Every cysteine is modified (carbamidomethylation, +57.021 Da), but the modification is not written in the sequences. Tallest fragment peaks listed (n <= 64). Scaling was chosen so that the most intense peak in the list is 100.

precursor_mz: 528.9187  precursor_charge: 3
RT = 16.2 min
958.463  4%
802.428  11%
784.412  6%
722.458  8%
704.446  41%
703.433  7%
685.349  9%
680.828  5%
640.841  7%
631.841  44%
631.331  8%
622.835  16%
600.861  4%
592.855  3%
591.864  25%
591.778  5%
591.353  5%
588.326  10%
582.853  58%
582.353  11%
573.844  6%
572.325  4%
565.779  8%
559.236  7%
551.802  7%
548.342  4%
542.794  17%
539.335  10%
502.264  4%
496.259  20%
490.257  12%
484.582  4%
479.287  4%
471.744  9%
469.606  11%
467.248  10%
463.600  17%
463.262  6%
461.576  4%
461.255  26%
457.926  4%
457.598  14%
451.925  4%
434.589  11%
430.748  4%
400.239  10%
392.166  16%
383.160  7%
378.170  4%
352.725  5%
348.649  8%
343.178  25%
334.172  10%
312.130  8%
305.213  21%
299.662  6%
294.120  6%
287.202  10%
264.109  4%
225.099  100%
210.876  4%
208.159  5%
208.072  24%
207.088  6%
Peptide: SHSAGR(+6.02)T(+79.97)PGR(+6.02)T(+79.97)PGK(+4.03)
Confidence in the match: fairly confident, 90%
Other contenders: none found
Modified residues: a heavy SILAC label on R6, phosphorylation on T7, a heavy SILAC label on R10, phosphorylation on T11 and a SILAC label on K14 | Elemental formula: C45[13C]12H95[2H]4N23O25P2 | Theoretical neutral mass: 1583.7311 Da | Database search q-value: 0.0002 | Protein: Cell division cycle protein 20 homolog (CDC20, Q12834) | Species: Homo sapiens
Marked peaks:
225.099: b2
631.841: y12-H3PO4^2
704.446: y7-H3PO4
343.178: b7-H3PO4^2
305.213: y3
496.259: parent-H3PO4^3
392.166: b7^2
802.428: y7
287.202: y3-H2O
588.326: y11-H3PO4^2
685.349: b7-H3PO4
312.130: b3
207.088: b2-H2O
294.120: b3-H2O
784.412: y7-H2O
680.828: y12^2
591.778: b11-H3PO4^2
352.725: y7-H3PO4^2
208.159: y2

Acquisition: Species: Homo sapiens. Conditions of this sample: strain: Jurkat (CD22BBz CAR clone) co-incubated with NALM6; material: cells; time: 15 min co-incubation; extract: phosphopeptides (TiO2 and Fe-NTA enrichment); fraction: high pH fraction 11. Enzyme used for proteolysis: trypsin. Measured on Q Exactive HF-X (HCD).